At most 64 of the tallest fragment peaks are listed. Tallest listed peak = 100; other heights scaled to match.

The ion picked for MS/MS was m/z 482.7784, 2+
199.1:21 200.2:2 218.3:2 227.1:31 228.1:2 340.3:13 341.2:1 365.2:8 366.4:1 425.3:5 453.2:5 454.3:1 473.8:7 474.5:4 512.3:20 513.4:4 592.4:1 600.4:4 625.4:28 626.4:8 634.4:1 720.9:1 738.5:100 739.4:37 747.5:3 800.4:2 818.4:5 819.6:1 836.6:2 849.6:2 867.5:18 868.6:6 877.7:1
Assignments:
199.1  a2
227.1  b2
340.3  b3
425.3  a4
453.2  b4
454.3  b4 isotope
473.8  precursor-H2O²⁺
512.3  y4
513.4  y4 isotope
625.4  y5
626.4  y5 isotope
634.4  b5
738.5  y6
739.4  y6 isotope
818.4  b7
Interpretation: LLLIT(+79.97)AP(+15.99)K
Conf.: 95%
Other candidates: nothing close
Calculated mass: 963.5406 Da; Precursor error: +1.7 ppm; Share of listed intensity explained: 82%; Protein: Coiled-coil domain-containing protein 80 (CCDC80, Q76M96)

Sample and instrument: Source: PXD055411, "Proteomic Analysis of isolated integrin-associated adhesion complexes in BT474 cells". Sample origin: Homo sapiens. The sample: strain: BT474; material: isolated integrin-associated adhesion complexes. Spectra were acquired on LTQ FT. Fragment m/z values are accurate only to about 0.5.